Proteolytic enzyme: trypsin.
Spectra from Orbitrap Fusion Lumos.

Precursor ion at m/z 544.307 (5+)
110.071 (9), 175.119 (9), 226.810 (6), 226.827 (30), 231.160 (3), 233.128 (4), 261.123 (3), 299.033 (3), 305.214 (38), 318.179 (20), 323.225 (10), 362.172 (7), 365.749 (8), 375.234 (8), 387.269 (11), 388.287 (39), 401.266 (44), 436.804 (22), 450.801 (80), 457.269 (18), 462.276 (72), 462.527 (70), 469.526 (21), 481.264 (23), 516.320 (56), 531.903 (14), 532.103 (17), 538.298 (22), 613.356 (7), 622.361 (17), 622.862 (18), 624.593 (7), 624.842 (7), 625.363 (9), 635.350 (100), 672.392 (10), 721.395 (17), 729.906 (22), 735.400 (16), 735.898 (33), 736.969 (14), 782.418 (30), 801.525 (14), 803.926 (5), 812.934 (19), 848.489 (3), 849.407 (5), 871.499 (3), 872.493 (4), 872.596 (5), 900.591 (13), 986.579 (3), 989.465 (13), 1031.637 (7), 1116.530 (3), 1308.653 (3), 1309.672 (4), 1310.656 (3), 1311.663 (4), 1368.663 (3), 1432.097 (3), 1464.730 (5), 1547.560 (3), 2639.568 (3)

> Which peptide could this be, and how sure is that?
(+304.21)-RGVLAVMPEMDK(+304.21)FPYTVR
Match confidence: 0.99

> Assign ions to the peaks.
- 175.119: y1+
- 231.160: b1++
- 305.214: cleaved tag
- 318.179: y5++
- 362.172: internal-PYT
- 365.749: b4++
- 375.234: y3+
- 401.266: b5++
- 450.801: b6++
- 516.320: b7++
- 538.298: y4+
- 635.350: y5+
- 782.418: y6+
- 801.525: b5+
- 872.596: a6+
- 900.591: b6+
- 1031.637: b7+

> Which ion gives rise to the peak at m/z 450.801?
m/z 450.801 = b6++; the first 6 residues (RGVLAV), charge 2+.